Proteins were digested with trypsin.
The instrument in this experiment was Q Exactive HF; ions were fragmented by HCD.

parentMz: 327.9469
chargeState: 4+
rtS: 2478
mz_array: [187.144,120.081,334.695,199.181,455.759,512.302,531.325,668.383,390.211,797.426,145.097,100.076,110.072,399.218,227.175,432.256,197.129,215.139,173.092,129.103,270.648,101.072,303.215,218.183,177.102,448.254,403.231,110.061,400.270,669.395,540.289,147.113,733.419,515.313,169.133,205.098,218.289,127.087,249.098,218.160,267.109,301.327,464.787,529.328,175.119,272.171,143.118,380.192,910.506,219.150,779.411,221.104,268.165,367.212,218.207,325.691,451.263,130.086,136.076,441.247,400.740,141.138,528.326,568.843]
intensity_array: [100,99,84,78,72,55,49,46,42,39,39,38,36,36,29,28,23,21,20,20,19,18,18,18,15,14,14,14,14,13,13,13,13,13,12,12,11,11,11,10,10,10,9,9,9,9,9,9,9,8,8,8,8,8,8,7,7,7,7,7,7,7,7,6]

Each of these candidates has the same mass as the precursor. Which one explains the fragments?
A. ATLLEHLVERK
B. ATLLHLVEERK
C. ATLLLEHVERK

ATLLLEHVERK, labeled C. Matched b and y ion counts: 9 for A, 8 for B and 13 for C.

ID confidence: high, 99%
Ion assignments: 110.072 = H immonium, 129.103 = y1-H2O, 130.086 = y1-NH3, 145.097 = a2, 147.113 = y1, 173.092 = b2, 187.144 = int. TL-CO, 197.129 = int. TL-H2O, 199.181 = int. LL-CO, 215.139 = int. TL, 227.175 = int. LL, 249.098 = int. EH-H2O, 267.109 = int. EH, 268.165 = b3-H2O, 303.215 = y2, 325.691 = y5-H2O^2, 334.695 = y5^2, 380.192 = int. LEH, 390.211 = y6-H2O^2, 399.218 = y6^2, 432.256 = y3, 455.759 = y7^2, 512.302 = y8^2, 531.325 = y4, 568.843 = y9^2, 668.383 = y5, 779.411 = y6-H2O, 797.426 = y6, 910.506 = y7